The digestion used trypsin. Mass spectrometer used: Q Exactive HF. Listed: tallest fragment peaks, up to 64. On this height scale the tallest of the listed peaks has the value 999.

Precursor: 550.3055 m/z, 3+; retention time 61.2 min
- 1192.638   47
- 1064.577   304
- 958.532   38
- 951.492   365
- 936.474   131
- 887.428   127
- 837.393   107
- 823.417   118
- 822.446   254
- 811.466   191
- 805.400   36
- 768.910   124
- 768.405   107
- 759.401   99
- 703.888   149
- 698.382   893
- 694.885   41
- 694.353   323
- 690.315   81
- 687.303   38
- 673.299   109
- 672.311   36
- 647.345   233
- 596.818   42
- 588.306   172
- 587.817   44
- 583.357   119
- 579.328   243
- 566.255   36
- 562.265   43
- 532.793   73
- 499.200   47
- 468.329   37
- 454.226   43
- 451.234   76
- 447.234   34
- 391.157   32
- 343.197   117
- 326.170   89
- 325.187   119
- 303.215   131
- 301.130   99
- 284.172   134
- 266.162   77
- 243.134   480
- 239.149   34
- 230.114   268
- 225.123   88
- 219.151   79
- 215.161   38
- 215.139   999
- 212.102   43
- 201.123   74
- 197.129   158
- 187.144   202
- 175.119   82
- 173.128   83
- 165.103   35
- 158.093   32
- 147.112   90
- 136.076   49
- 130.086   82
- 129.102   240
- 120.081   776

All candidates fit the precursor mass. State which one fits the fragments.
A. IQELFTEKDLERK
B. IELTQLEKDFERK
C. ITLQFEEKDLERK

B, sequence IELTQLEKDFERK. b and y ion matches: 3 for A, 14 for B and 4 for C.

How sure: probable, 90%
Ion assignments: 215.139 = a2+, 120.081 = imm F, 243.134 = b2+, 951.492 = y7+, 694.353 = y5+, 1064.577 = y8+, 230.114 = int TQ, 822.446 = y6+, 579.328 = y4+, 129.102 = y1-H2O+, 647.345 = y10++, 588.306 = y9-NH3++, 703.888 = y11++, 303.215 = y2+, 768.910 = y12++ isotope, 325.187 = int LTQ-H2O, 343.197 = int LTQ, 768.405 = y12++, 759.401 = y12-H2O++, 147.112 = y1+, 225.123 = b2-H2O+, 130.086 = y1-NH3+, 532.793 = y8++, 1192.638 = y9+, 587.817 = y9-H2O++, 212.102 = int TQ-H2O, 596.818 = y9++, 694.885 = y11-H2O++